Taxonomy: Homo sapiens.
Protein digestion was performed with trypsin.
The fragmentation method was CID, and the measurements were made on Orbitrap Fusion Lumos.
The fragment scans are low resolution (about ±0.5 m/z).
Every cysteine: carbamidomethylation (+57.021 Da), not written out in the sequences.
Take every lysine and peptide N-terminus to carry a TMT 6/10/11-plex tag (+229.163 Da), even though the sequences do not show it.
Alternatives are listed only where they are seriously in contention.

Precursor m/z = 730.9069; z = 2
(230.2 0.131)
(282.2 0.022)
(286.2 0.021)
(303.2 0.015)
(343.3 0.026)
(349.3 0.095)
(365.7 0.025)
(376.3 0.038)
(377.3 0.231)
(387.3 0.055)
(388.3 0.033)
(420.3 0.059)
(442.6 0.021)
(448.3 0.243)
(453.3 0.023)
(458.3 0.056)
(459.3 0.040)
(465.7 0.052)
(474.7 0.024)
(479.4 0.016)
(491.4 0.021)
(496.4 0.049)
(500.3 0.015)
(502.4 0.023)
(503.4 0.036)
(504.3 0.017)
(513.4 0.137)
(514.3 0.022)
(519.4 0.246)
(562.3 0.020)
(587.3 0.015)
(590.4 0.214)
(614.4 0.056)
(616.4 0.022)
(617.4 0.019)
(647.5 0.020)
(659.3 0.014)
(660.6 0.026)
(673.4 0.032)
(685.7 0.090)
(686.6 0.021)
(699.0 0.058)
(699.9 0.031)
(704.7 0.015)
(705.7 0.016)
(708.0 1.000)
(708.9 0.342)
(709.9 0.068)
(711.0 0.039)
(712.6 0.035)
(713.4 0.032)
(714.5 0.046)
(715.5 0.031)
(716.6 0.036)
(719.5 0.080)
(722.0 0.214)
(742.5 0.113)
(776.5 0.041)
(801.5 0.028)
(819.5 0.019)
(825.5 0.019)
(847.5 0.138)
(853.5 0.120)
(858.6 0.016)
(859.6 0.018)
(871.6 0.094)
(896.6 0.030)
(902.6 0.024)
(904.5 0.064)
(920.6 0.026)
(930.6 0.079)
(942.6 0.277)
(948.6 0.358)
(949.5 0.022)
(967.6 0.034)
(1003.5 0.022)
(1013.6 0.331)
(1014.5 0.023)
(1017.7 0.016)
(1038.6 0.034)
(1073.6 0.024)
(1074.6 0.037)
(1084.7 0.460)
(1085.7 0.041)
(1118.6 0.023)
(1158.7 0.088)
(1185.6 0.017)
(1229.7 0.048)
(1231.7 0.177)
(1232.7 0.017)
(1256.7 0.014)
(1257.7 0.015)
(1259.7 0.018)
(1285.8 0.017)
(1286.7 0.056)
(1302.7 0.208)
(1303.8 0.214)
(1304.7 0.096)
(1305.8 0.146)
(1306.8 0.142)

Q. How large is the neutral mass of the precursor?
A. The calculation (m/z − 1.00728) × 2 returns 1459.799 Da.

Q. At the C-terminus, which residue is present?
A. That is arginine (R).

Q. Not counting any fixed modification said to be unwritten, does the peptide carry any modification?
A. Yes, it has formylation on T5.

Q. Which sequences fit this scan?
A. FAAAT[Formyl]GATPIAGR (confidence 0.90)

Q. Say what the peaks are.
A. y5 = 513.4, y6 = 614.4, y7++ = 343.3, y8 = 742.5, y9 = 871.6, y10 = 942.6, y11 = 1013.6, y12 = 1084.7, b1 = 377.3, b2 = 448.3, b3 = 519.4, b4 = 590.4, b5 = 719.5, b6 = 776.5, b7 = 847.5, b8 = 948.6, b10 = 1158.7, b11 = 1229.7, b12 = 1286.7, y3-NH3 = 286.2, y5-NH3 = 496.4, y9-H2O = 853.5, b8-H2O = 930.6, a1 = 349.3, a2 = 420.3, a3 = 491.4, a4 = 562.3, a8 = 920.6, precursor-H2O++ = 722.0, y5 iso1 = 514.3, b8 iso1 = 949.5, y11 iso1 = 1014.5, y12 iso1 = 1085.7

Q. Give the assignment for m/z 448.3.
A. The peak at m/z 448.3 comes from b2, that is, the first 2 residues (FA), charge 1+.

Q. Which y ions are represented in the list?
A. y5, y6, y7, y8, y9, y10, y11 and y12.

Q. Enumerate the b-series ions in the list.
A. b1, b2, b3, b4, b5, b6, b7, b8, b10, b11 and b12.